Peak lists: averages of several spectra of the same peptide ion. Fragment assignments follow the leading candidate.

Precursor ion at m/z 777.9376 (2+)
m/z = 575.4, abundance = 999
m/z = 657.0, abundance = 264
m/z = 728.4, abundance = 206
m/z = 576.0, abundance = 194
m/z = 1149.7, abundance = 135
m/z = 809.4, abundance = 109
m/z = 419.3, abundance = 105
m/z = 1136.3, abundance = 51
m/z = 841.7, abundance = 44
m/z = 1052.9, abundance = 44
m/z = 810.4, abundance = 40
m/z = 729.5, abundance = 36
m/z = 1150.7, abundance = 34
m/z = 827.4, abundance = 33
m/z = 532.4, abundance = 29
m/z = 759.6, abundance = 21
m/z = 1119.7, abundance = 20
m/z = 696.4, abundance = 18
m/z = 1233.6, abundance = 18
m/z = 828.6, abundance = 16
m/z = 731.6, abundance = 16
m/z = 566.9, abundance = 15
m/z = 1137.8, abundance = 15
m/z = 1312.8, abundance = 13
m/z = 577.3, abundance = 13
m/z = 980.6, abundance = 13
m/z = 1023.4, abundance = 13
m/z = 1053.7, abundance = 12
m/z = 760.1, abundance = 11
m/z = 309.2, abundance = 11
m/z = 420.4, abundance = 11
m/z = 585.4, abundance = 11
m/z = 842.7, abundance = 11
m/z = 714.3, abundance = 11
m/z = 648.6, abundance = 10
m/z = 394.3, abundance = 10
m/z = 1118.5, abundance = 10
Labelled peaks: {"419.3": "y3+ +PFR", "532.4": "y4+ +L", "728.4": "y6+ +PV", "841.7": "y7+ +L", "1052.9": "y9+ +PN", "1149.7": "y10+ +P", "575.4": "y10++", "657.0": "y11++ +Y", "827.4": "b7+", "809.4": "b7-H2O+", "1119.7": "b10-NH3+", "420.4": "y3+ iso1", "729.5": "y6+ iso1", "828.6": "b7+ iso1", "842.7": "y7+ iso1", "1150.7": "y10+ iso1"}
Ranking: {"EIYPPNLPVLPFR": "very strong"}
Mods: none; Matched intensity: 80%; Cleavages seen: 7 of 12; From protein: Uncharacterized protein C18G6.13 (SPAC18G6.13, Q10112); Residues whose order the peaks leave open: E1-I2, P5-N6, P8-V9, P11-R13

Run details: This one is from Schizosaccharomyces pombe. The technique used to fragment the peptides was CID. Expect fragment mass errors of up to 0.5 m/z.